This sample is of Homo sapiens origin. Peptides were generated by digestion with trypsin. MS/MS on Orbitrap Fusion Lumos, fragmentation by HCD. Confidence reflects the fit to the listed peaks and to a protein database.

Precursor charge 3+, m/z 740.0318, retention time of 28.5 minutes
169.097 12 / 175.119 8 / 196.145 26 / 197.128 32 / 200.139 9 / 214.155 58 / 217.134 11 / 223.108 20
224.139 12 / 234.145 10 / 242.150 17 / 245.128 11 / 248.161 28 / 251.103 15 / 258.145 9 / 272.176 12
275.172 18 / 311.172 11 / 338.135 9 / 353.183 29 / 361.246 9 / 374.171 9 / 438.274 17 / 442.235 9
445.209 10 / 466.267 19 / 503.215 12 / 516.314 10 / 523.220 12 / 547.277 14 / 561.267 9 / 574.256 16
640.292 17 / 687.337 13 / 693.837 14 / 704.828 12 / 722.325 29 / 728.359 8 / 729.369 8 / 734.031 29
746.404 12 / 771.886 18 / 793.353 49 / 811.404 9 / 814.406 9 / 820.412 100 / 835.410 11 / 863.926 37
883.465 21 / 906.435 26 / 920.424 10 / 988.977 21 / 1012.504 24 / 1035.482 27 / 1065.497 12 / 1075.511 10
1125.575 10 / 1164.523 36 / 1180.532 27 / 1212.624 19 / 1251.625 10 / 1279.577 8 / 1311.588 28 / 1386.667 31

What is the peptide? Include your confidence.
QISYSPGVC[Propionamide]SIEHQQEITK - probable

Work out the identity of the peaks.
214.155	a2
223.108	internal SY-CO
224.139	b2-H2O
242.150	b2
248.161	y2
251.103	internal SY
311.172	b3-H2O
338.135	internal SYS
361.246	y3
442.235	y7^2
561.267	b5-H2O
693.837	y11^2
729.369	y6-NH3
734.031	p-H2O^3
746.404	y6
771.886	y13^2
811.404	y14-H2O^2
814.406	b8-H2O
820.412	y14^2
863.926	y15^2
883.465	y7
920.424	b16-H2O^2
988.977	y17^2
1012.504	y8
1212.624	y10
1386.667	y11

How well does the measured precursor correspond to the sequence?
The deviation from the calculated m/z of 740.0318 is 0.0 ppm.